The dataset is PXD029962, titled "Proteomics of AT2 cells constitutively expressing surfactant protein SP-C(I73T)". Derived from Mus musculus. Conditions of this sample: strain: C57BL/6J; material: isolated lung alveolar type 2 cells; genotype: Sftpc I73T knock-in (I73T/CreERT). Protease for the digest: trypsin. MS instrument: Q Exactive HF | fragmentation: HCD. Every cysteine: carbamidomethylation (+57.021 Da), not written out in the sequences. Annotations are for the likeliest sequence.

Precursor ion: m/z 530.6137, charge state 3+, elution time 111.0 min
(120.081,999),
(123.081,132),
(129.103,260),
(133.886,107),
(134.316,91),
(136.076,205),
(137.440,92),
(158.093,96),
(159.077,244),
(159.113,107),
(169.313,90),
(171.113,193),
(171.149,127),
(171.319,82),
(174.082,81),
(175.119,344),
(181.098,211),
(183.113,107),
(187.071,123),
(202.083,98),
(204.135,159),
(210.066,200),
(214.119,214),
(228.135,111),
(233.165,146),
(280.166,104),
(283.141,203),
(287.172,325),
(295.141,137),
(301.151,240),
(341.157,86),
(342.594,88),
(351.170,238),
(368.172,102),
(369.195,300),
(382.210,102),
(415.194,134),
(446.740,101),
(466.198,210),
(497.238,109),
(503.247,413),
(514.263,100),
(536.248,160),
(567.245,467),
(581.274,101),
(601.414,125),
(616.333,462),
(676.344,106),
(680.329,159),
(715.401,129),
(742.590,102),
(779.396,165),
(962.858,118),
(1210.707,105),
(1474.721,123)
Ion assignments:
567.245,y5
616.333,y6-CH4SO
503.247,y5-CH4SO
287.172,y3-CH4SO
129.103,y1-H2O
301.151,b3
351.170,y3
214.119,b2
466.198,y4
283.141,b3-H2O
779.396,y7
204.135,y2
680.329,y6
415.194,NSVN internal
715.401,y7-CH4SO
497.238,b5-NH3
382.210,b4-H2O
514.263,b5
Shortlist:
- VNSVNPTVVLTDM(ox)GK (prob. 0.99)
Precursor error: +3.9 ppm; Explained intensity: 41%; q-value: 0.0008; Protein match: Carbonyl reductase [NADPH] 2 (Cbr2, P08074); Taxon: Mus musculus; Residues the ladder does not order: V1-N2, V4-N5, P6-V8, G14-K15